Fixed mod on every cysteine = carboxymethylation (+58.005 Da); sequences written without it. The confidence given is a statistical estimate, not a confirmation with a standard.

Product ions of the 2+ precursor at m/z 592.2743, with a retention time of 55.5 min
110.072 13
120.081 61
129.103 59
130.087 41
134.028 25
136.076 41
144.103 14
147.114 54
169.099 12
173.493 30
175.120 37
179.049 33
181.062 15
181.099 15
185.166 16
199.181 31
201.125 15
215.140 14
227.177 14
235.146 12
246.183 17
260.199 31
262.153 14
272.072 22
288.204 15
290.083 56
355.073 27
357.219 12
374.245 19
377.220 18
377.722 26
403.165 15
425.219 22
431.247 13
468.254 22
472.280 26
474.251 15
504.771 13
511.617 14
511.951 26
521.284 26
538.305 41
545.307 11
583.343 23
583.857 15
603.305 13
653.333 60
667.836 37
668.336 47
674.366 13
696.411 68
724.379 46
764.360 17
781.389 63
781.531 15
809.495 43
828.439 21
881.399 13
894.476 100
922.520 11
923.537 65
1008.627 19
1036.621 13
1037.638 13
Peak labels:
894.476  y7
781.389  y6
653.333  y5
290.083  b2
538.305  y4
136.076  immonium Y
175.120  y1
521.284  y4-NH3
134.028  a1
425.219  y3
272.072  b2-H2O
764.360  y6-NH3
403.165  b3
262.153  y2
Likeliest peptide: CQLQDLYSR 99%
Monoisotopic mass: 1182.5339 Da
Precursor mass error: +0.1 ppm
Intensity explained: 31%
Backbone bonds with an ion: 7 of 8
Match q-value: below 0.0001
Source protein: RAS protein activator like-3 (Rasal3, Q8C2K5)
Protein's organism: Mus musculus
Order taken from the database: C1-Q2

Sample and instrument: Sample source (organism): Mus musculus. Proteomes of naive CD4+ T cells from eIF4E-BP1/2 double knockout and wild type mice are compared before and after 48 h TCR stimulation. The design tests the effect of loss of the eIF4E-binding proteins and of T cell stimulation. Experimental condition: material: CD4+ T cells. Enzyme used for proteolysis: trypsin. Data were collected on Orbitrap Fusion.